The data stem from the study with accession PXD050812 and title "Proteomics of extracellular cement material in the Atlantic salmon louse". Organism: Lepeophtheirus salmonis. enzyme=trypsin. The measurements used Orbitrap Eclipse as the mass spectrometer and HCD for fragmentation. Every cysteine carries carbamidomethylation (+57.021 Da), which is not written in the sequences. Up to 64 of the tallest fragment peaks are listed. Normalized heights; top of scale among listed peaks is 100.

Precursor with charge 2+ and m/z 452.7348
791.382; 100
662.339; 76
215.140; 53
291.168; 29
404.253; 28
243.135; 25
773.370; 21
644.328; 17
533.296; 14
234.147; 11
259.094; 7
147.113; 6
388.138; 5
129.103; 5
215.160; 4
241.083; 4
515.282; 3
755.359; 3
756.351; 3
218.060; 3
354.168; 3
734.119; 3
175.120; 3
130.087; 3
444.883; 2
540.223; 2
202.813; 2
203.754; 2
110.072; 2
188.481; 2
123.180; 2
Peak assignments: 129.103 = y1-H2O, 130.087 = y1-NH3, 147.113 = y1, 215.140 = a2, 241.083 = int. EE-H2O, 243.135 = b2, 259.094 = int. EE, 354.168 = b3-H2O, 388.138 = int. EEE, 404.253 = y3, 515.282 = y4-H2O, 533.296 = y4, 644.328 = y5-H2O, 662.339 = y5, 773.370 = y6-H2O, 791.382 = y6
Putative peptide: IEEEEKK (99%)
Mods: none | Matched intensity: 83% | Cleavages seen: 5 of 6 | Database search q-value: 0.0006 | Precursor neutral mass: 903.455 Da